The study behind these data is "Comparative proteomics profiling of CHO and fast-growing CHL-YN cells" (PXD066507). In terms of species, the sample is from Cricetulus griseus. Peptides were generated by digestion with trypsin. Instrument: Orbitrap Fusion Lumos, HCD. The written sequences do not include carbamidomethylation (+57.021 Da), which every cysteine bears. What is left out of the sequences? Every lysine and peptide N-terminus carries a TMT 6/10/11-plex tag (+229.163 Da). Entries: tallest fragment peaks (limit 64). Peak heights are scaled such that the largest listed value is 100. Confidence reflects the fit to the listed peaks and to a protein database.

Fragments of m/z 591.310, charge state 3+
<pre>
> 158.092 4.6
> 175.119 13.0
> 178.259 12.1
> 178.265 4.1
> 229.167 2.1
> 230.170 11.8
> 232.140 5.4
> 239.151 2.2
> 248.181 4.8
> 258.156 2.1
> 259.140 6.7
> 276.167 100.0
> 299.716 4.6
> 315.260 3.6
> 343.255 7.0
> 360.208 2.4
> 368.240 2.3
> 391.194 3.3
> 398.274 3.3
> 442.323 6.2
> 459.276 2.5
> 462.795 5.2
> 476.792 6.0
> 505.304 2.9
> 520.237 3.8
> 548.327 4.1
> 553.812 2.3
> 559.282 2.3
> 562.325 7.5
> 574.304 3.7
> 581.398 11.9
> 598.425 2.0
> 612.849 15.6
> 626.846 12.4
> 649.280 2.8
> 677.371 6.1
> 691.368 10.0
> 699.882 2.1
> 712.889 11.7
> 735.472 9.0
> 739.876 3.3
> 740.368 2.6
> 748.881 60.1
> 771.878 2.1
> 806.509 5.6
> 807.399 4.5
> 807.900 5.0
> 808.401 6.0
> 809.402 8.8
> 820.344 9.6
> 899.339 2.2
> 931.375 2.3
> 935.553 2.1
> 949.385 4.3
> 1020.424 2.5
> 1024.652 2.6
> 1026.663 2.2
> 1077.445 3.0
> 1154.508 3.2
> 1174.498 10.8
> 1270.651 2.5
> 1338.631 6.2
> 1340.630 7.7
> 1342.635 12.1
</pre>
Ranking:
1) IVRPGAEGNEEDTR (prob. 99%)
PTMs: only the fixed ones; Matched intensity: 69%; Cleavages seen: 13 of 13; Precursor neutral mass: 1770.908 Da; Order taken from the database: none
Interpreted peaks:
ion	m/z
y1-NH3	158.092
y1	175.119
whole tag	230.170
y2-H2O	258.156
y2-NH3	259.140
y2	276.167
b3++	299.716
a1	315.260
b1	343.255
b5-NH3++	368.240
y3	391.194
b2	442.323
b7++	476.792
b8++	505.304
y4	520.237
b9-NH3++	553.812
b9++	562.325
b3-NH3	581.398
b3	598.425
b10++	626.846
y5	649.280
b11++	691.368
b5-NH3	735.472
b12-H2O++	739.876
b12-NH3++	740.368
b12++	748.881
b6-NH3	806.509
y7	820.344
y8-H2O	931.375
b7-NH3	935.553
y8	949.385
y9	1020.424
y10	1077.445
y11	1174.498